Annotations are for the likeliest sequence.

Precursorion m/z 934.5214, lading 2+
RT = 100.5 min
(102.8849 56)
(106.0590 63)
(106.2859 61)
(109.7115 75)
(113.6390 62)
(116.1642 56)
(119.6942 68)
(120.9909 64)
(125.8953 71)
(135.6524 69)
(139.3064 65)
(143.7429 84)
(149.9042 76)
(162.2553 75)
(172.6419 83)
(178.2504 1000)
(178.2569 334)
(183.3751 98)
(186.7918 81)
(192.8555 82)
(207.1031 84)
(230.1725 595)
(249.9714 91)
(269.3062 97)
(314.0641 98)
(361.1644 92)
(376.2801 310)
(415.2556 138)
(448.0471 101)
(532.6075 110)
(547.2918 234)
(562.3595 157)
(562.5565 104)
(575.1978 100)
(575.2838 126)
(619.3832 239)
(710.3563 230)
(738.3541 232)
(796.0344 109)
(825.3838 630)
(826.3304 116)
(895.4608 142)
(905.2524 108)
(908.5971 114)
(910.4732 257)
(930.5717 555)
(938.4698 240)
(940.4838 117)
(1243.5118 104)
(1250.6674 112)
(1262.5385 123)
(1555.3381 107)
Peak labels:
- y1+ +K[+229.1629], 376.2801
- y2+ +W, 562.3595
- y3+ +G, 619.3832
- y6+ +PTL, 930.5717
- b2+ +[+229.1629]-GQ, 415.2556
- b3+ +C[+57.0215], 575.2838
- b4+ +Y, 738.3541
- b5+ +S, 825.3838
- b6+ +I, 938.4698
- a3+, 547.2918
- a4+, 710.3563
- a6+, 910.4732
- cleaved tag, 230.1725
Match: [+229.1629]-GQC[+57.0215]YSIPTLGWK[+229.1629]
Confidence: 0.99
Elemental formula: C80[13C]8H136N18[15N]2O22S
Monoisotopic mass: 1867.0068 Da
Error: +11.5 ppm
Explained intensity: 46%
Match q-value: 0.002
Protein match: CRISPR-associated protein Cas5 (Dhaf_2183, B8FSK6)
Observed mass: 1867.028 Da
Order not fixed by the main ion series: G1-Q2, P7-L9

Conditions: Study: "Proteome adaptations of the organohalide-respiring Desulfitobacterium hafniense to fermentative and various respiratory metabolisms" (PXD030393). This one is from Desulfitobacterium hafniense DCB-2. Peptides were produced with trypsin as the protease. The mass spectrometer used was Orbitrap Fusion Lumos, with HCD as the fragmentation method.